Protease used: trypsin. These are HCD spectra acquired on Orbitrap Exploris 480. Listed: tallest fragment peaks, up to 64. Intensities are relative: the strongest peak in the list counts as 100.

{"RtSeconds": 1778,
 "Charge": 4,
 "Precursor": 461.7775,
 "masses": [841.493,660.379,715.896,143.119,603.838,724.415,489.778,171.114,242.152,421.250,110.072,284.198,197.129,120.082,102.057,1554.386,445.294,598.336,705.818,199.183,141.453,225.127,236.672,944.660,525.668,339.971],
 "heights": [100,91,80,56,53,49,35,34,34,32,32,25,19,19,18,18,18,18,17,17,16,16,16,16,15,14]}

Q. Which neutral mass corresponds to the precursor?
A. 1843.081 Da, i.e. (m/z − 1.00728) × 4.

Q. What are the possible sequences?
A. LGIIQIVEHPALDAARK
P(correct): 0.99

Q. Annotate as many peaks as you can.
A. 445.294 is y4, 841.493 is y8, 421.250 is y8^2, 489.778 is y9^2, 603.838 is y11^2, 660.379 is y12^2, 724.415 is y13^2, 171.114 is b2, 284.198 is b3, 715.896 is y13-NH3^2, 143.119 is a2, 242.152 is int IQ, 102.057 is imm E, 110.072 is imm H

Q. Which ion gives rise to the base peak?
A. m/z 841.493 is due to y8, that is, the last 8 residues (PALDAARK), charge 1+.

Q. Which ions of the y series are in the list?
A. y4, y8, y9, y11, y12 and y13.